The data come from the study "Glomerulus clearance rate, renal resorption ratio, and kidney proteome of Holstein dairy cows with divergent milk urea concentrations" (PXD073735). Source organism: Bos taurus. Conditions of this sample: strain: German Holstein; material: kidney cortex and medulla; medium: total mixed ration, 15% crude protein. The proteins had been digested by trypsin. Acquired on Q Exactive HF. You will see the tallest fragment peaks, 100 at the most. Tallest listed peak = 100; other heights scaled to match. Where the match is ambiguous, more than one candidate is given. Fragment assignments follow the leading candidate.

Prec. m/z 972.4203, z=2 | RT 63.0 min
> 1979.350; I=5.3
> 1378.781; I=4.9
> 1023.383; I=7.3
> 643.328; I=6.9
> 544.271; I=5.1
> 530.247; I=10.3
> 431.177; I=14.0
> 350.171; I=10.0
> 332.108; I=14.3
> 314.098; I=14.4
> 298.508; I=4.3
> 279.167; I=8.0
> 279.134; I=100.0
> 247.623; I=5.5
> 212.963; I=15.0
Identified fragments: 279.134 [y2 +PY] | 350.171 [y3 +A] | 332.108 [b3 +DSE] | 431.177 [b4 +V] | 530.247 [b5 +V] | 643.328 [b6 +L] | 314.098 [b3-H2O]
Likeliest peptide: DSEVVLC(+71.04)GGTESMSQAPY [90%]
Molecular formula: C80H126N20O32S2; Theoretical neutral mass: 1942.8288 Da; Precursor mass error: -1.4 ppm; Bonds covered: 6 of 17; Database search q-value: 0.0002; Protein: 3-ketoacyl-CoA thiolase, mitochondrial (ACAA2, Q3T0R7); Residues the ladder does not order: D1-E3, C7-Q15, P17-Y18